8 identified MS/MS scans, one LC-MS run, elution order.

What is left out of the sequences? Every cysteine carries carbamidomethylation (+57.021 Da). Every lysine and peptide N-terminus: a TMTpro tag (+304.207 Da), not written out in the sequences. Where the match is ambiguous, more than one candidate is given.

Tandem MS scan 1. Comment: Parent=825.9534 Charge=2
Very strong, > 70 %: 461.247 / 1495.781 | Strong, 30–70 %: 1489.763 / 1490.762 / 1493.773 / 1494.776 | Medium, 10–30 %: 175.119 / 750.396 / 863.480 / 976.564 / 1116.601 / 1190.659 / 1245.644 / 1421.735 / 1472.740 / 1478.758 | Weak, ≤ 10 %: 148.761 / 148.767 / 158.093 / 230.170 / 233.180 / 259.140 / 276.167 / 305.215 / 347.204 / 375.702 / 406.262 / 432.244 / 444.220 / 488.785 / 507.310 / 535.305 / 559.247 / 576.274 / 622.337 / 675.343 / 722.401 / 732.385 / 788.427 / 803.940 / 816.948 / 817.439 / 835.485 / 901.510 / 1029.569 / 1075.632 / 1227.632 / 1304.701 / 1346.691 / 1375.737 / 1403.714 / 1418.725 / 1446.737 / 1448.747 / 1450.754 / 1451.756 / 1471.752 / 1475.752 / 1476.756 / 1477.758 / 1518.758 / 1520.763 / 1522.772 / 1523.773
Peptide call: TESQLIVDNATR (confidence 99%)
Chemical formula: C63[13C]7H120N18[15N]2O25
Neutral mass: 1649.892 Da
Fragment annotation: 158.093 y1-NH3 | 175.119 y1 | 259.140 y2-NH3 | 276.167 y2 | 305.215 cleaved tag | 347.204 y3 | 406.262 b1 | 444.220 y4-NH3 | 461.247 y4 | 507.310 a2 | 535.305 b2 | 559.247 y5-NH3 | 576.274 y5 | 622.337 b3 | 675.343 y6 | 722.401 a4 | 732.385 b4-H2O | 750.396 b4 | 788.427 y7 | 816.948 p-H2O^2 | 817.439 p-NH3^2 | 835.485 a5 | 863.480 b5 | 901.510 y8 | 976.564 b6 | 1029.569 y9 | 1075.632 b7 | 1116.601 y10 | 1190.659 b8 | 1227.632 y11-H2O | 1245.644 y11 | 1304.701 b9 | 1375.737 b10

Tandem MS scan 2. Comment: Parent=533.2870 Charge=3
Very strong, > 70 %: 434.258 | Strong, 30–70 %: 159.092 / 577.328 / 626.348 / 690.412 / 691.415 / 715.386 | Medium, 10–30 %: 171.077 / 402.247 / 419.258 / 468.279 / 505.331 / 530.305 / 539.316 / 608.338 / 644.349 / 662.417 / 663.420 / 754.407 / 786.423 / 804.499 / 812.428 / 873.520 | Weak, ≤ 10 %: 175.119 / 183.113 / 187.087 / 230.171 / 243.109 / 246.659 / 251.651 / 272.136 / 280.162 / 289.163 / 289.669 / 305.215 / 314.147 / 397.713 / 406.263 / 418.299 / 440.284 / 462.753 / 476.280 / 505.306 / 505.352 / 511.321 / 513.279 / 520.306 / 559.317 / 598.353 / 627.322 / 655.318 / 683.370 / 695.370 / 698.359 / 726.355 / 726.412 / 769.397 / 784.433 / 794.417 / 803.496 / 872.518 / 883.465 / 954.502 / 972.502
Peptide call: YASWAANQINR (confidence 99%)
Chemical formula: C65[13C]7H109N19[15N]2O20
Neutral mass: 1596.839 Da
Fragment annotation: 159.092 immonium W | 175.119 y1 | 243.109 internal-NQ | 272.136 y2-NH3 | 289.163 y2 | 305.215 cleaved tag | 314.147 internal-ANQ | 402.247 y3 | 440.284 a1 | 468.279 b1 | 511.321 a2 | 513.279 y4-NH3 | 530.305 y4 | 539.316 b2 | 598.353 a3 | 608.338 b3-H2O | 626.348 b3 | 627.322 y5-NH3 | 644.349 y5 | 698.359 y6-NH3 | 715.386 y6 | 769.397 y7-NH3 | 784.433 a4 | 786.423 y7 | 794.417 b4-H2O | 812.428 b4 | 883.465 b5 | 954.502 b6 | 972.502 y8

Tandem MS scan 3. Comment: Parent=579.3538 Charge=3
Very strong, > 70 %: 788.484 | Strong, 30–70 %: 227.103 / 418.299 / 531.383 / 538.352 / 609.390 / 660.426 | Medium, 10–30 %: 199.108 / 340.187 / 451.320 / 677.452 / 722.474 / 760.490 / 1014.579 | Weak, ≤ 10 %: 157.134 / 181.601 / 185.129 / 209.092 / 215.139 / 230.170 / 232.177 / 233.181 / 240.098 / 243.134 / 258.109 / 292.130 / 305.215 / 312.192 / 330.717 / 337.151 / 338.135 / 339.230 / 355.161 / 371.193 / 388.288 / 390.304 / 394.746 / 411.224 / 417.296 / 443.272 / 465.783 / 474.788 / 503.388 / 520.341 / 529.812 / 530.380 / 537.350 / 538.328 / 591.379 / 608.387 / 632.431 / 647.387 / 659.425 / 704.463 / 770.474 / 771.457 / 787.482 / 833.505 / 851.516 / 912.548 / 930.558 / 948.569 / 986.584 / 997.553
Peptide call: LIEQPELASK (confidence 99%)
Chemical formula: C66[13C]14H136N14[15N]4O23
Neutral mass: 1735.040 Da
Fragment annotation: 157.134 internal-LA-CO | 185.129 internal-LA | 199.108 internal-PE-CO | 209.092 internal-PE-H2O | 215.139 internal-IE-CO | 227.103 internal-PE | 240.098 internal-EQ-H2O | 243.134 internal-IE | 258.109 internal-EQ | 305.215 cleaved tag | 337.151 internal-EQP-H2O | 340.187 internal-PEL | 355.161 internal-EQP | 371.193 internal-IEQ | 390.304 a1 | 411.224 internal-PELA | 418.299 b1 | 451.320 y1 | 465.783 y6-H2O^2 | 474.788 y6^2 | 503.388 a2 | 520.341 y2-H2O | 529.812 y7-H2O^2 | 531.383 b2 | 538.352 y2 | 591.379 y3-H2O | 609.390 y3 | 632.431 a3 | 660.426 b3 | 704.463 y4-H2O | 722.474 y4 | 760.490 a4 | 770.474 b4-H2O | 771.457 b4-NH3 | 788.484 b4 | 833.505 y5-H2O | 851.516 y5 | 930.558 y6-H2O | 948.569 y6 | 986.584 a6 | 997.553 b6-NH3 | 1014.579 b6

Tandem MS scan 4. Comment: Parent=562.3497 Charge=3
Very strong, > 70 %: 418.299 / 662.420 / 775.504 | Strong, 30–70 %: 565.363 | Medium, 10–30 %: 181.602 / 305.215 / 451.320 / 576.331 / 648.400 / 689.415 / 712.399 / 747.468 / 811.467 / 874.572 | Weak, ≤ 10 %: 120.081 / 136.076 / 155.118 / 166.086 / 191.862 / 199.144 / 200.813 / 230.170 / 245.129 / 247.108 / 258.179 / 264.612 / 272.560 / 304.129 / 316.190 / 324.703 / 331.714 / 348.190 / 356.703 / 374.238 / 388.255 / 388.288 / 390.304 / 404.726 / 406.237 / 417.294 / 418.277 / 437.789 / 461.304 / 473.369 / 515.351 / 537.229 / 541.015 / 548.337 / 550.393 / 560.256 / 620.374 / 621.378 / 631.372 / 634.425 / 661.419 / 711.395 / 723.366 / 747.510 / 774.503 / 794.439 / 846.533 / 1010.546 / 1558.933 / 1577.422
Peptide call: LPFIVVM(ox)NK (confidence 99%)
Chemical formula: C67[13C]14H135N13[15N]4O18S
Neutral mass: 1684.027 Da
Fragment annotation: 120.081 immonium F | 199.144 internal-VV | 245.129 internal-PF | 305.215 cleaved tag | 324.703 y3-CH4SO^2 | 348.190 y3-NH3^2 | 356.703 y3^2 | 374.238 y4-CH4SO^2 | 390.304 a1 | 406.237 y4^2 | 418.299 b1 | 451.320 y1 | 515.351 b2 | 541.015 p-CH4SO^3 | 548.337 y2-NH3 | 565.363 y2 | 634.425 a3 | 648.400 y3-CH4SO | 662.420 b3 | 712.399 y3 | 747.468 y4-CH4SO | 747.510 a4 | 775.504 b4 | 794.439 y4-NH3 | 811.467 y4 | 846.533 y5-CH4SO | 874.572 b5

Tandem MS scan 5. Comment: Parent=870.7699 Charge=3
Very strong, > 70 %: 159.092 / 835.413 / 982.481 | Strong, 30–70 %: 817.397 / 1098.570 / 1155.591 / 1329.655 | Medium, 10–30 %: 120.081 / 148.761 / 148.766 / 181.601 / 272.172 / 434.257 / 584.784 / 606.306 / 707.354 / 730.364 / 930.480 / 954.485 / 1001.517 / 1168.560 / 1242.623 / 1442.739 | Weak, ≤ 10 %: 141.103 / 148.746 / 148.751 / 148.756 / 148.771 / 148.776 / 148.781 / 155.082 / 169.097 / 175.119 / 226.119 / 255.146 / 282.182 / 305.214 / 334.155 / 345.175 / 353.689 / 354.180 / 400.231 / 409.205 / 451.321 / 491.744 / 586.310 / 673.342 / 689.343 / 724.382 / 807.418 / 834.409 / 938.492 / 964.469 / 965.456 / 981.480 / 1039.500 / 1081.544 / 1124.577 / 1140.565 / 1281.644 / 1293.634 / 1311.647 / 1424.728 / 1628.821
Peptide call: EGDTQFWLSSGPALSGSWQPR (confidence 99%)
Chemical formula: C111[13C]7H173N29[15N]2O36
Neutral mass: 2609.288 Da
Fragment annotation: 120.081 immonium F | 141.103 internal-PA-CO | 155.082 internal-GP | 159.092 immonium W | 169.097 internal-PA | 175.119 y1 | 226.119 internal-QP | 255.146 y2-NH3 | 272.172 y2 | 282.182 internal-PAL | 305.214 cleaved tag | 334.155 internal-FW | 345.175 internal-LSSG | 400.231 y3 | 409.205 y7^2 | 434.257 b1 | 586.310 y4 | 606.306 b3 | 673.342 y5 | 689.343 b4-H2O | 707.354 b4 | 730.364 y6 | 807.418 a5 | 817.397 y7 | 835.413 b5 | 930.480 y8 | 954.485 a6 | 964.469 b6-H2O | 965.456 b6-NH3 | 982.481 b6 | 1001.517 y9 | 1081.544 y10-NH3 | 1098.570 y10 | 1140.565 a7 | 1155.591 y11 | 1168.560 b7 | 1242.623 y12 | 1281.644 b8 | 1311.647 y13-H2O | 1329.655 y13 | 1424.728 y14-H2O | 1442.739 y14 | 1628.821 y15

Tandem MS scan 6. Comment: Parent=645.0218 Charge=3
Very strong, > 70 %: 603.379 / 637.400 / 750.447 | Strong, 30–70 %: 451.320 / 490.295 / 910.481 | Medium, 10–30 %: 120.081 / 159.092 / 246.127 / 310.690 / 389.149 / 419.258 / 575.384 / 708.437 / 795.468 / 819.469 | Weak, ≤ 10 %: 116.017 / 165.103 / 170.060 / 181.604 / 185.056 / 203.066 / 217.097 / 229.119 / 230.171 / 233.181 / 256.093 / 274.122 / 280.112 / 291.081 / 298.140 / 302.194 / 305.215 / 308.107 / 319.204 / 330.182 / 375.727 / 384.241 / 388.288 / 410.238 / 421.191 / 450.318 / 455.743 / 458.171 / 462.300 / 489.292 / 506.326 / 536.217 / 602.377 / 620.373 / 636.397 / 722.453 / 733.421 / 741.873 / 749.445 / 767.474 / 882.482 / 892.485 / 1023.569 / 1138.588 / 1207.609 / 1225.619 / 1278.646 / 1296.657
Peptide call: NALFCLDSAWK (confidence 99%)
Chemical formula: C76[13C]14H139N17[15N]4O23S
Neutral mass: 1932.044 Da
Fragment annotation: 120.081 immonium F | 159.092 immonium W | 185.056 internal-DS-H2O | 203.066 internal-DS | 229.119 internal-LD | 246.127 internal-CL-CO | 274.122 internal-CL | 280.112 internal-FC-CO | 305.215 cleaved tag | 308.107 internal-FC | 310.690 y2-NH3^2 | 319.204 y2^2 | 389.149 internal-CLD | 419.258 b1 | 421.191 internal-LFC | 451.320 y1 | 462.300 a2 | 490.295 b2 | 536.217 internal-FCLD | 575.384 a3 | 603.379 b3 | 620.373 y2-NH3 | 637.400 y2 | 708.437 y3 | 722.453 a4 | 733.421 b4-NH3 | 750.447 b4 | 795.468 y4 | 882.482 a5 | 892.485 y5-H2O | 910.481 b5 | 1023.569 b6 | 1138.588 b7 | 1207.609 b8-H2O | 1225.619 b8 | 1278.646 b9-H2O | 1296.657 b9

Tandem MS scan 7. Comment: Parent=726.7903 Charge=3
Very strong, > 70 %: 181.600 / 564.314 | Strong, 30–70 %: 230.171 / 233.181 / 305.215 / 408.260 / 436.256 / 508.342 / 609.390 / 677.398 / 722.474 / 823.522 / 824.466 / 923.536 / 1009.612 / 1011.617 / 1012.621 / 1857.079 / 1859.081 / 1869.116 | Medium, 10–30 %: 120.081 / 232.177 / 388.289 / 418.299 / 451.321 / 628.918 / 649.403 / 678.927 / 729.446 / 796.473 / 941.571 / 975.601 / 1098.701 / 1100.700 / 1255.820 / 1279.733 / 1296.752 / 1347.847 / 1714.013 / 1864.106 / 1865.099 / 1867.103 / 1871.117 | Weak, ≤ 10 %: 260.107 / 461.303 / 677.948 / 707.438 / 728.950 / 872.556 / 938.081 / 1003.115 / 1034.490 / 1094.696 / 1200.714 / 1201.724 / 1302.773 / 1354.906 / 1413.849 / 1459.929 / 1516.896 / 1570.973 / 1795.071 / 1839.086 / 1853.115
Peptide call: MQIFVKTLTGK (confidence 99%)
Chemical formula: C82[13C]21H175N17[15N]6O24S
Neutral mass: 2177.349 Da
Fragment annotation: 120.081 immonium F | 305.215 cleaved tag | 408.260 a1 | 436.256 b1 | 451.321 y1 | 508.342 y2 | 564.314 b2 | 609.390 y3 | 649.403 a3 | 677.398 b3 | 677.948 y7^2 | 722.474 y4 | 728.950 b7^2 | 729.446 b7^2 iso1 | 796.473 a4 | 823.522 y5 | 824.466 b4 | 923.536 b5 | 1255.820 y6

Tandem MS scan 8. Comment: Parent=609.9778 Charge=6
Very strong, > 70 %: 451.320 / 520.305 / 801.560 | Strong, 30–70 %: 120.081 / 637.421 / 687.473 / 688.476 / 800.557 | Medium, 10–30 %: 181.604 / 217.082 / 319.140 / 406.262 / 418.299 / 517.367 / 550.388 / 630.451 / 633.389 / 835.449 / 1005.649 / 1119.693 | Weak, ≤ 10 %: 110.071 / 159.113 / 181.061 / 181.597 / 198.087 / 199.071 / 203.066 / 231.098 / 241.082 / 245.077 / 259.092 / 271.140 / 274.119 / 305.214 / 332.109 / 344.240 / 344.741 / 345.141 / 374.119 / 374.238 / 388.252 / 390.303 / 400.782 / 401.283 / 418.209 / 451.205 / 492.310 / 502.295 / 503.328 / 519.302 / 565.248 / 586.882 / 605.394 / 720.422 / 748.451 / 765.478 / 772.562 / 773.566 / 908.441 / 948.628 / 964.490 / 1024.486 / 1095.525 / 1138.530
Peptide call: TNISDEESEQATEMLVHNAQNLMQSVK (confidence 90%)
Chemical formula: C140[13C]14H254N38[15N]4O55S2
Neutral mass: 3653.823 Da
Fragment annotation: 110.071 immonium H | 305.214 cleaved tag | 332.109 internal-SDE | 345.141 internal-SEQ | 374.119 internal-DEE | 374.238 y4-H2O^2 | 406.262 b1 | 451.205 internal-HNAQ | 451.320 y1 | 492.310 a2 | 502.295 b2-H2O | 520.305 b2 | 550.388 y2 | 605.394 a3 | 633.389 b3 | 637.421 y3 | 720.422 b4 | 748.451 y4-NH3 | 765.478 y4 | 835.449 b5 | 964.490 b6

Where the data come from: The biological material was derived from Mus musculus. Conditions of this sample: multiplex: pooled TMTpro-16plex channels of mixed experimental conditions. Proteins were cut into peptides with trypsin. Spectra were recorded on Orbitrap Eclipse using HCD fragmentation.